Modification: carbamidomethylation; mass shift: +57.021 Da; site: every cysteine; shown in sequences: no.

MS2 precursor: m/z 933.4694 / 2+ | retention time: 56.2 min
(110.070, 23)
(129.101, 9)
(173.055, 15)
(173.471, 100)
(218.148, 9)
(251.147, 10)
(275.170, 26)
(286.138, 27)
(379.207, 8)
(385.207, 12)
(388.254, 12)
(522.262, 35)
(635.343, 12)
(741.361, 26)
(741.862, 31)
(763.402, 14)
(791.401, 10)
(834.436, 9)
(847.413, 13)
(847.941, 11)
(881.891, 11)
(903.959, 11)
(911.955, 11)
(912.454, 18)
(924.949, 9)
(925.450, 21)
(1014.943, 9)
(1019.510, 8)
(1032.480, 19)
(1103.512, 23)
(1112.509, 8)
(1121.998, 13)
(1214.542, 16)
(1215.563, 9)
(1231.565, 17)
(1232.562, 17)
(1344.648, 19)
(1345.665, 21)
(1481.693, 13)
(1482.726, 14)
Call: [+43.0058]-EIVHLQAGQCGNQIGAK - 45%; or [+43.0058]-EIVHIQAGQCGNQIGAK - 45%
The I/L forms fit the peaks equally well.
Peak identities (best match): immonium H at 110.070, y1-18 at 129.101, b1 at 173.055, y2 at 218.148, internal-HL at 251.147, y3 at 275.170, b2 at 286.138, internal-HLQ at 379.207, b3 at 385.207, y4 at 388.254, b4 at 522.262, b5 at 635.343, y14^2 at 741.361, y14^2+i at 741.862, b6 at 763.402, b7 at 834.436, y8 at 847.413, p-17^2 at 924.949, b9 at 1019.510, y10 at 1032.480, y11 at 1103.512, y12-17 at 1214.542, y12 at 1231.565, y12+i at 1232.562, y13 at 1344.648, y14 at 1481.693

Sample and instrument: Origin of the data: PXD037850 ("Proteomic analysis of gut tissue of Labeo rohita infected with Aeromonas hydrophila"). Organism of origin: Labeo rohita. Digested with trypsin. Fragmentation by HCD; spectra measured on Orbitrap Fusion.